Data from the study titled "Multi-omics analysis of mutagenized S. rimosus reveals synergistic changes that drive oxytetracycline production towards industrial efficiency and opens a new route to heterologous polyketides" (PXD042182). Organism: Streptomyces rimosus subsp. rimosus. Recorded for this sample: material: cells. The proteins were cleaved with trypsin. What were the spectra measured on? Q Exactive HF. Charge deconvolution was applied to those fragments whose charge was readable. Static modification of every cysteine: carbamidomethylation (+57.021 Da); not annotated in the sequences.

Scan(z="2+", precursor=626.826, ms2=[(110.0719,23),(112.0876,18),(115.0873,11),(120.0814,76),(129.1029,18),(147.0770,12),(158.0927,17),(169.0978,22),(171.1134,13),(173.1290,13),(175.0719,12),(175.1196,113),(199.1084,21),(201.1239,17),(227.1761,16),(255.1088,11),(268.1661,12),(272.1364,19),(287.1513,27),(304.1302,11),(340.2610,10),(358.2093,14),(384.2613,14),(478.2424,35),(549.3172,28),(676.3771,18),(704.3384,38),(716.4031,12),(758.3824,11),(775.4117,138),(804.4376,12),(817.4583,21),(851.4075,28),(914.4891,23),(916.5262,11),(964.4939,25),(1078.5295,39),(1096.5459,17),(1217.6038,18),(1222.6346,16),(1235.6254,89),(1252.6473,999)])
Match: SSFRPEFLNR
Confidence in the match: confident, 99%
Monoisotopic mass: 1251.6360 Da | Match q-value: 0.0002 | Protein: Chaperone protein ClpB (clpB, A0ABY3Z426) | Location: 754-763 | Stretches of unproven order: F3-R4, P5-E6
Peak identities:
| m/z | ion |
|---|---|
| 112.0876 | imm(R-NH3) |
| 120.0814 | imm(F) |
| 147.0770 | a2 |
| 158.0927 | y1-NH3 |
| 175.0719 | b2 |
| 175.1196 | y1 |
| 272.1364 | y2-NH3 |
| 304.1302 | b3-H2O |
| 478.2424 | b4 |
| 549.3172 | y4 |
| 704.3384 | b6 |
| 758.3824 | y6-NH3 |
| 775.4117 | y6 |
| 851.4075 | b7 |
| 914.4891 | y7-NH3 |
| 964.4939 | b8 |
| 1078.5295 | b9 |
| 1252.6473 | precursor |